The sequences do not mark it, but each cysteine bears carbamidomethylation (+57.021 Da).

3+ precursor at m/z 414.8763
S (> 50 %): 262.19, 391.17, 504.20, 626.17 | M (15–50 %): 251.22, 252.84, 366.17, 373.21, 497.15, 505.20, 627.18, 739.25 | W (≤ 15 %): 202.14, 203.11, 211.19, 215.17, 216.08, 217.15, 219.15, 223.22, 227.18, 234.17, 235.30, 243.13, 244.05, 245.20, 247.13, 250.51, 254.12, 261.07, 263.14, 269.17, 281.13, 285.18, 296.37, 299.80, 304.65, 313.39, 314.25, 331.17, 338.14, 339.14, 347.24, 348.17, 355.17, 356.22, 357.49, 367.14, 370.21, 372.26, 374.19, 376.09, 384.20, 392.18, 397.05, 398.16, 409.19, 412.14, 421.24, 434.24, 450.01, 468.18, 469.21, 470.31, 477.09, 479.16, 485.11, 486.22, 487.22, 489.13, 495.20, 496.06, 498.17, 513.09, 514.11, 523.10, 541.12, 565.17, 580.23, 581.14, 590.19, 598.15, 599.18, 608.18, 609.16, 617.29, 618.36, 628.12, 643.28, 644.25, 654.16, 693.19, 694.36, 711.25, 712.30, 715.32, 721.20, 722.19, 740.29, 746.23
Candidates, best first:
  IHDMELLESR | very high
Elemental formula: C52H87N15O18S
Monoisotopic mass: 1241.6074 Da
Error: -0.3 ppm
Bonds covered: 7 of 9
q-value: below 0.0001
Protein: Asparagine--tRNA ligase (asnS, P39772)
Protein positions: 361-370
Observed mass: 1241.607 Da
Order taken from the database: I1-H2, S9-R10
Fragment matches:
- 262.19: y2
- 391.17: y3
- 504.20: y4
- 252.84: y4(2+)
- 617.29: y5
- 251.22: b2
- 366.17: b3
- 497.15: b4
- 626.17: b5
- 739.25: b6
- 373.21: y3-H2O
- 486.22: y4-H2O
- 608.18: b5-H2O
- 367.14: b3 13C
- 392.18: y3 13C
- 498.17: b4 13C
- 505.20: y4 13C
- 609.16: b5-H2O 13C
- 618.36: y5 13C
- 627.18: b5 13C
- 740.29: b6 13C

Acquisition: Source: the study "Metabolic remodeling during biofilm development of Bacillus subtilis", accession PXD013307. Organism of origin: Bacillus subtilis subsp. subtilis NCIB 3610 = ATCC 6051 = DSM 10. Sample details: strain: NCIB 3610; material: pellicle biofilm cells; time: 28 h. Protein digestion was performed with trypsin. Fragmentation | HCD. Fragment masses are of low resolution, good to about 0.5 m/z.